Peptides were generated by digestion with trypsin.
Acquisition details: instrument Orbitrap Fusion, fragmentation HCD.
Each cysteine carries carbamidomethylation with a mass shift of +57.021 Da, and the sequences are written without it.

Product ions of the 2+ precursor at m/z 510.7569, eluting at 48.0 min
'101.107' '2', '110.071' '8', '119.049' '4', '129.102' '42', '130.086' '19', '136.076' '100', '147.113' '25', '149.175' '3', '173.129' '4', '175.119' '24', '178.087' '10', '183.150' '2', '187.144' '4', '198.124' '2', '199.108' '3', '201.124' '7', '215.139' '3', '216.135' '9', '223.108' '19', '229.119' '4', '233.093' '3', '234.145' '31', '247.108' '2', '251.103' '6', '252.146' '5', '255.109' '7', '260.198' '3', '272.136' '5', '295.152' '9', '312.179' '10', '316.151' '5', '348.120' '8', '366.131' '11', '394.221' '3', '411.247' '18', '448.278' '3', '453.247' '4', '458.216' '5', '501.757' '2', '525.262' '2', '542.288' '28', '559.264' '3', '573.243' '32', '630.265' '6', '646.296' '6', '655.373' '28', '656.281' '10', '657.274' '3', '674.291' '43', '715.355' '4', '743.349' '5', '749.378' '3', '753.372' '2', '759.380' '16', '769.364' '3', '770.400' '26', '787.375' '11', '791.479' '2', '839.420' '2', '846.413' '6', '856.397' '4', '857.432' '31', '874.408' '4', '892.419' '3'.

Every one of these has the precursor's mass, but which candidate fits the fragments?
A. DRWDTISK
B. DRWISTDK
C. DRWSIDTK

Final answer: A, DRWDTISK.

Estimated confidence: strong, 90%
Peak labels: 101.11 (imm(K)), 129.10 (y_1-H2O), 130.09 (y_1-NH3), 147.11 (y_1), 216.14 (y_2-H2O), 234.15 (y_2), 255.11 (b_2-NH3), 272.14 (b_2), 448.28 (y_4), 453.25 (y_7 2+), 458.22 (b_3), 501.76 (precursor-H2O 2+), 559.26 (int. RWDT), 573.24 (b_4), 646.30 (a_5), 656.28 (b_5-H2O), 674.29 (b_5), 749.38 (y_6), 759.38 (a_6), 769.36 (b_6-H2O), 787.38 (b_6), 846.41 (a_7), 856.40 (b_7-H2O), 874.41 (b_7)
Another precursor seems to contribute: YSDLMVHR/2 at m/z 510.75, with 175.12 (y_1), 251.10 (b_2), 312.18 (y_2), 366.13 (b_3), 411.25 (y_3), 542.29 (y_4), 655.37 (y_5), 770.40 (y_6), 857.43 (y_7)